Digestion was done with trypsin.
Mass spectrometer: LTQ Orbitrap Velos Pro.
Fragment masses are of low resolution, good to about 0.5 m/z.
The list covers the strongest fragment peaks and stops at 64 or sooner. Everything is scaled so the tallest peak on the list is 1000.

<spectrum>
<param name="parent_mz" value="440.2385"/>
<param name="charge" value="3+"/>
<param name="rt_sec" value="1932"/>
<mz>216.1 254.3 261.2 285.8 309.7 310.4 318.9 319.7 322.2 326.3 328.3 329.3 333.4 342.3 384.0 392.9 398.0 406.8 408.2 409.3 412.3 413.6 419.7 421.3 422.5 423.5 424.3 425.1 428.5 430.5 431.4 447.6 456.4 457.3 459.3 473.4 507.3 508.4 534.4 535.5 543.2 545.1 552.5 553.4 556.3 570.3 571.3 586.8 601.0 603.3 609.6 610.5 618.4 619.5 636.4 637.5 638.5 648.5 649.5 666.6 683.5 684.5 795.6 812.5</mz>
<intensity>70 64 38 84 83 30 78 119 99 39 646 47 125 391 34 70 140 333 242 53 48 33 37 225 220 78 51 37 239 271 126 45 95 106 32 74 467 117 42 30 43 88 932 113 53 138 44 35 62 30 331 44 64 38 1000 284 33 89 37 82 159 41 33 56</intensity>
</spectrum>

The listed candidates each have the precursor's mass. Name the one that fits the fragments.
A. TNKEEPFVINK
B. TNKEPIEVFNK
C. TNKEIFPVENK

B. Counting the matched b and y ions gives 8 for A, 19 for B and 7 for C.

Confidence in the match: almost certain, 99%
Marked peaks: 261.2 = y(2), 408.2 = y(3), 507.3 = y(4), 636.4 = y(5), 318.9 = y(5)(2+), 552.5 = y(9)(2+), 609.6 = y(10)(2+), 216.1 = b(2), 473.4 = b(4), 570.3 = b(5), 285.8 = b(5)(2+), 683.5 = b(6), 342.3 = b(6)(2+), 812.5 = b(7), 456.4 = b(8)(2+), 333.4 = b(6)-H2O(2+), 406.8 = b(7)(2+) or y(10)(3+), 409.3 = y(3) isotope, 508.4 = y(4) isotope, 571.3 = b(5) isotope, 637.5 = y(5) isotope, 684.5 = b(6) isotope